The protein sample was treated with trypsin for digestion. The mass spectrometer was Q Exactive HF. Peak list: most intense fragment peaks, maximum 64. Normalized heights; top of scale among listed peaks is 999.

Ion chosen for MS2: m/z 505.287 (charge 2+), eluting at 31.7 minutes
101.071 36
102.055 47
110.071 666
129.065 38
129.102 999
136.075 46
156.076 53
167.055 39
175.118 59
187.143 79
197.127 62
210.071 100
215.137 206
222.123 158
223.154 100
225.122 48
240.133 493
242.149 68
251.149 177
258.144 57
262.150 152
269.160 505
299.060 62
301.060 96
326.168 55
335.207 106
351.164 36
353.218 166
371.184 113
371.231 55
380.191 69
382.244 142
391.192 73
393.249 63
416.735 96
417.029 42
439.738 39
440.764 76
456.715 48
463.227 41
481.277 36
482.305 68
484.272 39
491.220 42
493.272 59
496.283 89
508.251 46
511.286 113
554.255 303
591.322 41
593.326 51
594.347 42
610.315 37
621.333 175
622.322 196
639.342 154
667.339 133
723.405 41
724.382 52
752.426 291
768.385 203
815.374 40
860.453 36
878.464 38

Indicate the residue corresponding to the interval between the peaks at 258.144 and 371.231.
The gap comes to 113.087. The residue that fits is leucine or isoleucine (L/I), residue mass 113.084.

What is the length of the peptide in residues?
The peptide is 8 residues long.

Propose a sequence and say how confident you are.
- EKLQELHI, very high, 99%

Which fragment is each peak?
- 269.160: y2 +HI
- 382.244: y3 +L
- 511.286: y4 +E
- 639.342: y5 +Q
- 752.426: y6 +L
- 440.764: y7++ +K
- 258.144: b2 +EK
- 371.231: b3 +L
- 878.464: b7
- 439.738: b7++
- 251.149: y2-H2O
- 493.272: y4-H2O
- 621.333: y5-H2O
- 622.322: y5-NH3
- 240.133: b2-H2O
- 353.218: b3-H2O
- 481.277: b4-H2O
- 610.315: b5-H2O
- 723.405: b6-H2O
- 724.382: b6-NH3
- 860.453: b7-H2O
- 102.055: a1
- 496.283: prec-H2O++
- 242.149: int(LQ)
- 380.191: int(ELH)
- 484.272: int(LQEL)
- 508.251: int(QELH)
- 101.071: imm Q
- 110.071: imm H
Probably co-isolated: ELTLYESR (2+, m/z 505.76): y1 175.118, y2 262.150, y3 391.192, y4 554.255, y5 667.339, y6 768.385